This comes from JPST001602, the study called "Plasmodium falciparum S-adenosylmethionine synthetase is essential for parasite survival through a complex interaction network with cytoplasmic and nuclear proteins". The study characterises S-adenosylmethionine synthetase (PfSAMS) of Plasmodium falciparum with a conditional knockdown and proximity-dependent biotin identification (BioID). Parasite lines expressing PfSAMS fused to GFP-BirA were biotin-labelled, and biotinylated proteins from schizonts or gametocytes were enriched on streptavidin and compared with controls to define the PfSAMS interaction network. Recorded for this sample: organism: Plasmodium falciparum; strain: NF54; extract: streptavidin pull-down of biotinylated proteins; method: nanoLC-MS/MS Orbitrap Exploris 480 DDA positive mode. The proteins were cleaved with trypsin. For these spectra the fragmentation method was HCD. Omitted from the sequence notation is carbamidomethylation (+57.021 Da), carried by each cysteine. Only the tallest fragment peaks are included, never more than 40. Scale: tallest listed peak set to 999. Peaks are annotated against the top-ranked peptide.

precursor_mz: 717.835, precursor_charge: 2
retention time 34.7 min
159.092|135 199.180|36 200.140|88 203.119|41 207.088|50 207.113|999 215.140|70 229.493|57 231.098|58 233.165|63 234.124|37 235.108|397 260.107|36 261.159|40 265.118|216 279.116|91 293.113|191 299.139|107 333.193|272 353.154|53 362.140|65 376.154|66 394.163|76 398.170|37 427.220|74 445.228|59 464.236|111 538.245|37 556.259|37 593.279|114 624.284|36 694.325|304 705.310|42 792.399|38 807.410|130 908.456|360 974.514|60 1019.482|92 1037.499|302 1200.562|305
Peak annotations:
  333.193 y2 +WK
  464.236 y3 +M
  593.279 y4 +E
  694.325 y5 +T
  807.410 y6 +L
  908.456 y7 +T
  1037.499 y8 +E
  1200.562 y9 +Y
  235.108 b2 +AY
  398.170 b3 +Y
  1019.482 y8-H2O
  207.113 a2
  215.140 internal TL
  231.098 internal ET
  265.118 internal YE-CO
  293.113 internal YE
  362.140 internal TEM
  376.154 internal YET-H2O
  394.163 internal YET
  445.228 internal ETLT
  159.092 immonium W
Top hit: AYYETLTEMWK (confidence 0.99)
Modified residues: none
Theoretical neutral mass: 1433.6537 Da
Bonds covered: 8 of 10
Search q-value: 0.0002
Order taken from the database: A1-Y2, W10-K11